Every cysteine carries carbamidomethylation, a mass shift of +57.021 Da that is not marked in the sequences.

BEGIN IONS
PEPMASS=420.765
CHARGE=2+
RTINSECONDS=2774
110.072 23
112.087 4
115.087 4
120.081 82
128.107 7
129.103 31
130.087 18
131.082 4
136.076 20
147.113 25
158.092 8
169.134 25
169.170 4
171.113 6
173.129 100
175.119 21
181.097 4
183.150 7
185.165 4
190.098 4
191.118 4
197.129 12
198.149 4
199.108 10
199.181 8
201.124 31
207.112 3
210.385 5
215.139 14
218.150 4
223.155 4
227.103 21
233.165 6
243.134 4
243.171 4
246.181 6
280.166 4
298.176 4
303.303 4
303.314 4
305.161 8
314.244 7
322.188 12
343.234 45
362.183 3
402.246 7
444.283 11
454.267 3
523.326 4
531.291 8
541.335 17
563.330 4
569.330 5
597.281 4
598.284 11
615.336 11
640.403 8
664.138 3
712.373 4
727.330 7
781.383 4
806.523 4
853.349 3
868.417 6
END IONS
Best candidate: SIVPTPVK
Probability correct: 0.99
Modifications: none; Monoisotopic mass: 839.5117 Da; Bonds covered: 6 of 7; Taxon: Mus musculus; Measured neutral mass: 839.515 Da; Residues whose order the peaks leave open: S1-I2
Fragment assignments: y1 (147.11), y2 (246.18), y3 (343.23), y4 (444.28), y5 (541.34), y6 (640.40), b2 (201.12), y1-H2O (129.10), y1-NH3 (130.09), y5-H2O (523.33), a2 (173.13), int. VPT-H2O (280.17), int. VPT (298.18)

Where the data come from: The sample was obtained from Mus musculus. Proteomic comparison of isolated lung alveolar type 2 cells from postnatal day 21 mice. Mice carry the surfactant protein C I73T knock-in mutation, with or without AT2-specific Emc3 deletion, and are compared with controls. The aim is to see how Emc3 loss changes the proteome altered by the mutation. Digestion: trypsin. The instrument in this experiment was Q Exactive HF; ions were fragmented by HCD.